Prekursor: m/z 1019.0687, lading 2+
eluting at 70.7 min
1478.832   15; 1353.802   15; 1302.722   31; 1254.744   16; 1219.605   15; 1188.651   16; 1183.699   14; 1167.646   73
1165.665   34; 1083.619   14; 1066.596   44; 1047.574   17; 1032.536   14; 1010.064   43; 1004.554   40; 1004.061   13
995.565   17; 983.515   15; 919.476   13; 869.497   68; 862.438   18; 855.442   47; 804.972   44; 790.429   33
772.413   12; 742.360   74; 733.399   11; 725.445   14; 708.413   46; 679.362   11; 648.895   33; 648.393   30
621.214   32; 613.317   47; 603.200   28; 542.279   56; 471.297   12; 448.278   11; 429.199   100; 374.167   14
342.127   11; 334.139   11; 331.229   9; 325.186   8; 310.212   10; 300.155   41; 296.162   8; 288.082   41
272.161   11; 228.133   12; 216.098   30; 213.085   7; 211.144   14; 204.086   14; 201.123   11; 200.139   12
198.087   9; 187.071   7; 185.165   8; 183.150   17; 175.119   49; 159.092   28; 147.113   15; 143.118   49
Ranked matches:
- [Carbamidomethyl]-LEEIAELVASSLPSPLRR [favoured, 70%]
Annotation: {"a1": 143.12, "y1": 175.12, "internal LP-CO": 183.15, "internal SL": 201.12, "internal LP": 211.14, "a2": 272.16, "b2": 300.16, "b3": 429.20, "b4": 542.28, "b5": 613.32, "y12^2+": 648.39, "y12^2+ M+1": 648.90, "y6-NH3": 708.41, "y6": 725.45, "b6": 742.36, "y15^2+": 804.97, "b7": 855.44, "y16^2+": 869.50, "y9-NH3": 995.57, "precursor-H2O^2+": 1010.06, "y10-NH3": 1066.60, "y10": 1083.62, "y11-NH3": 1165.67, "y14-NH3": 1478.83}

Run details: The sample was obtained from Homo sapiens. Sample details: strain: HEK293T; material: cells; treatment: paclitaxel (mitotic arrest); time: mitosis; medium: DMEM with 10% fetal bovine serum; extract: anti-FLAG immunoprecipitation, in-gel digest. For digestion, trypsin was used. The peptide ions were fragmented by HCD; the mass spectrometer was Q Exactive HF.